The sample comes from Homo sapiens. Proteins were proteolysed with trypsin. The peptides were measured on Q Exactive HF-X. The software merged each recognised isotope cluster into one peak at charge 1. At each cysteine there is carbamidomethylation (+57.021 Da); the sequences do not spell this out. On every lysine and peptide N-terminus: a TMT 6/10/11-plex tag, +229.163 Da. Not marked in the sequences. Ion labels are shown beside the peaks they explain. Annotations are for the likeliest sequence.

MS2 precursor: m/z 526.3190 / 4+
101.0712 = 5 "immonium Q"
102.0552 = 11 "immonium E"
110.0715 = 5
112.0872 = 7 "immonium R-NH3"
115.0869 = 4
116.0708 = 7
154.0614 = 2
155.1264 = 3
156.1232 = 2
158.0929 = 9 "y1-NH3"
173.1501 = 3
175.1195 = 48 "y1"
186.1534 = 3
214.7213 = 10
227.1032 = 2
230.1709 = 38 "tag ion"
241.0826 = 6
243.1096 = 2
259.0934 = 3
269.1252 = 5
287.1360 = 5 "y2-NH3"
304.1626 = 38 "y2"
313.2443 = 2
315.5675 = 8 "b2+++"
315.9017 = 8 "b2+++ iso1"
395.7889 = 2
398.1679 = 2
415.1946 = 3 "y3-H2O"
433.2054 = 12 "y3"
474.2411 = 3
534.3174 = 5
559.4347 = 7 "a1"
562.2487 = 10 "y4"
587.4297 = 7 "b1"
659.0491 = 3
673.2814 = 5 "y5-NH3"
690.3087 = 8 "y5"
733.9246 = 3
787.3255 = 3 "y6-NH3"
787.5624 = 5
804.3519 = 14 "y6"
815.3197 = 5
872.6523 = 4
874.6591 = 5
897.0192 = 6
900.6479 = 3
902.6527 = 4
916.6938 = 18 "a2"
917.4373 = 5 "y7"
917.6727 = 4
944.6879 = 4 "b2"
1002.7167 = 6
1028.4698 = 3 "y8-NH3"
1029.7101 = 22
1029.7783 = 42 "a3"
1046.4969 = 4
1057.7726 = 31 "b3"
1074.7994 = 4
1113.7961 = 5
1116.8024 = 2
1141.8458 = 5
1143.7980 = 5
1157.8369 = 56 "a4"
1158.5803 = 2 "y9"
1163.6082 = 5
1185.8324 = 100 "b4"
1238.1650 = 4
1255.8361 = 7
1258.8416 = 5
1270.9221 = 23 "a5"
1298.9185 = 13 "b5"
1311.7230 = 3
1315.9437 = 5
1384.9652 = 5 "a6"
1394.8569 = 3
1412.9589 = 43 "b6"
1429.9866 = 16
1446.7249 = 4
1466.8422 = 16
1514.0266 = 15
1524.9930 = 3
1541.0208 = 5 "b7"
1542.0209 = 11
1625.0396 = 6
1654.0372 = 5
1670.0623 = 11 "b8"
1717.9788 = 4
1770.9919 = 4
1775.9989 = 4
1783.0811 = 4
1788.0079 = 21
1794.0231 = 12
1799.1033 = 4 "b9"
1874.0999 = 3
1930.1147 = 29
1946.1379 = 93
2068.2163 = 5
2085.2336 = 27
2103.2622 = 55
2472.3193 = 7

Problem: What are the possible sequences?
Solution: KKIQINQEEER 99%

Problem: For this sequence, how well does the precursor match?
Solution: The expected m/z is 526.3189, making the error +0.2 ppm.

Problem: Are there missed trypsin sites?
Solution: The sequence shows 2: after K1 and K2.